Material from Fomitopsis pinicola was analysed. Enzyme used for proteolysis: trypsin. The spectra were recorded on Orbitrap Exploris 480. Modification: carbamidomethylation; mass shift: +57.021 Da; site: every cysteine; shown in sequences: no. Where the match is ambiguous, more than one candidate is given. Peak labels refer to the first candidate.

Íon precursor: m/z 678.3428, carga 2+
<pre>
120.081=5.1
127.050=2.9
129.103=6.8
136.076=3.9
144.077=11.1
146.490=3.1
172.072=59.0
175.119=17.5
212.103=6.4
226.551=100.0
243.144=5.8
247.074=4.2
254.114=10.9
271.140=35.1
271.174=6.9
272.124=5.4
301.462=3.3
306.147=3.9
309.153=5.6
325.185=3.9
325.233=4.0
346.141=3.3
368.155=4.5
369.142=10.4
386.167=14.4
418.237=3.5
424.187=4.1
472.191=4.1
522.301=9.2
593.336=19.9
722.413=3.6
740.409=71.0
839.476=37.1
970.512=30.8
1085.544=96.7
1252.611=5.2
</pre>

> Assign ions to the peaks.
y1 +R	175.119
y4 +SFI	522.301
y5 +A	593.336
y6 +F	740.409
y7 +V	839.476
y8 +M	970.512
y9 +D	1085.544
b2 +NG	172.072
b3 +V	271.140
b4 +D	386.167
y2-NH3	271.174
b3-NH3	254.114
b4-H2O	368.155
b4-NH3	369.142
a2	144.077
a3	243.144
internal DM	247.074
internal GVD	272.124
internal VDM	346.141
imm F	120.081

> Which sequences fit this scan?
NGVDMVFASFIR
ID confidence: very strong, 99%

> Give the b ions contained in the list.
b2, b3 and b4.